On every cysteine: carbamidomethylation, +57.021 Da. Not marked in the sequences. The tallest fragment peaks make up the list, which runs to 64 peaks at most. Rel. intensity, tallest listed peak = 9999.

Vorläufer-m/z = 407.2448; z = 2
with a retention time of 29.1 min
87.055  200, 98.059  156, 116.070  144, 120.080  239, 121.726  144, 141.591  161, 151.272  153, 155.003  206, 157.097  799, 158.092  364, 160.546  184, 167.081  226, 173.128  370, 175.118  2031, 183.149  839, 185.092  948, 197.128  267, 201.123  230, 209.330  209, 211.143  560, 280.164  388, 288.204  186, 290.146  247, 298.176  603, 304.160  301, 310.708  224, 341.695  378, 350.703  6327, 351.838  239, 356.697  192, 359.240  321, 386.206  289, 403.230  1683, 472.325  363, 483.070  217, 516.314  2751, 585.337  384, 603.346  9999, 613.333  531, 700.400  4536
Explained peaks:
y5+	603.35
y6++	350.70
y6+	700.40
y4+	516.31
y1+	175.12
y3+	403.23
int(PS)	185.09
a2+	183.15
int(PS-CO)	157.10
b3+	298.18
b2+	211.14
b3-H2O+	280.16
y5-H2O+	585.34
y6-H2O++	341.70
int(SL-CO)	173.13
y1-NH3+	158.09
y3-NH3+	386.21
y2+	290.15
int(SL)	201.12
int(PS-H2O)	167.08
Peptide candidates:
- LPSLLDR (0.99)
Elemental formula: C36H64N10O11 | Share of listed intensity explained: 88% | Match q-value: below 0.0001 | Observed mass: 812.475 Da | Order not fixed by the main ion series: none

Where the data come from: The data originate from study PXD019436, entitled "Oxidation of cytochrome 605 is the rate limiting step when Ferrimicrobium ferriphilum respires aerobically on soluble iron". Sample organism: Ferrimicrobium acidiphilum DSM 19497. The sample: strain: DSM 19497; material: cells. The digesting enzyme was trypsin. Precursors were fragmented using HCD; instrument: Orbitrap Fusion.